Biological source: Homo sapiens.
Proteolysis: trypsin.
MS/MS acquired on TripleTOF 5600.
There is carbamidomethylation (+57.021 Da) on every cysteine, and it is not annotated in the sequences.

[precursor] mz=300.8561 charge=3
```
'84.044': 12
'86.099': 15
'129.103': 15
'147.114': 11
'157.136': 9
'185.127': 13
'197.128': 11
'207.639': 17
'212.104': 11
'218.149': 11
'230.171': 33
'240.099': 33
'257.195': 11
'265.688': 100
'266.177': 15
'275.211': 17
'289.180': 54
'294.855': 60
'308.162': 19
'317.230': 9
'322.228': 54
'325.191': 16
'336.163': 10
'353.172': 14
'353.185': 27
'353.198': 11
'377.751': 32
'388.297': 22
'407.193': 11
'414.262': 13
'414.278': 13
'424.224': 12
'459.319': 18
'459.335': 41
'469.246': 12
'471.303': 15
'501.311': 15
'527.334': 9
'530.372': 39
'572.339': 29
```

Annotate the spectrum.
m/z 147.11: y1 +K
m/z 275.21: y2 +K
m/z 388.30: y3 +L
m/z 459.34: y4 +A
m/z 230.17: y4²⁺
m/z 530.37: y5 +A
m/z 265.69: y5²⁺
m/z 322.23: y6²⁺ +L
m/z 129.10: y1-H2O
m/z 377.75: y7-NH3²⁺
m/z 240.10: b2-H2O
m/z 353.19: b3-H2O
m/z 424.22: b4-H2O
m/z 294.86: precursor-H2O³⁺
m/z 84.04: imm E-H2O
m/z 86.10: imm L/I

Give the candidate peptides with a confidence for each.
EQLAALKK
Probability: 99%
Competing matches: none

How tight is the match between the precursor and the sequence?
Theoretical m/z = 300.8553, thus error = +2.7 ppm.

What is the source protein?
ATPase inhibitor, mitochondrial (ATP5IF1, Q9UII2), residues 65 to 72.

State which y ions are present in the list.
y1, y2, y3, y4, y5 and y6.